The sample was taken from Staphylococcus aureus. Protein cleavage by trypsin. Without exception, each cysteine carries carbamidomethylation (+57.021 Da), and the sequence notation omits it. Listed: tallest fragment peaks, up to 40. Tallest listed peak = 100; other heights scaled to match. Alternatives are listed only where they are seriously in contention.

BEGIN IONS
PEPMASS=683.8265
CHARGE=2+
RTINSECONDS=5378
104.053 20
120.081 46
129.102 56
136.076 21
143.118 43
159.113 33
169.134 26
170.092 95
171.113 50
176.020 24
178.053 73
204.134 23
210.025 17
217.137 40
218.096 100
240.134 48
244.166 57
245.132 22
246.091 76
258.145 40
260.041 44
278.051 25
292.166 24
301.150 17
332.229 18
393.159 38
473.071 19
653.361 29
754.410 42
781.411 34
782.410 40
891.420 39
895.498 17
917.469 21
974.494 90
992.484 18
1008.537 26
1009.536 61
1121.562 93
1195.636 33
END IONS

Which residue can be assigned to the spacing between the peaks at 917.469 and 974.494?
The gap amounts to 57.025; the matching residue is glycine (G) at residue mass 57.021.

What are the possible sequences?
NMFGYTGTYKGK
Confidence in the match: 99%
Also possible: none in contention

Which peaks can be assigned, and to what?
mz,ion
204.134,y2 +GK
332.229,y3 +K
653.361,y6 +GTY
754.410,y7 +T
917.469,y8 +Y
974.494,y9 +G
1121.562,y10 +F
246.091,b2 +NM
393.159,b3 +F
129.102,y1-H2O
218.096,a2
104.053,imm(M)
120.081,imm(F)
136.076,imm(Y)

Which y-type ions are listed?
y2, y3, y6, y7, y8, y9 and y10.

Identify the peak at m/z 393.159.
Identity of m/z 393.159: b3 - the first 3 residues (NMF), charge 1+.

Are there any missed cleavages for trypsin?
n = 1; after K10.

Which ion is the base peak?
At m/z 218.096 the ion is a2, which denotes the first 2 residues (NM), charge 1+, minus CO.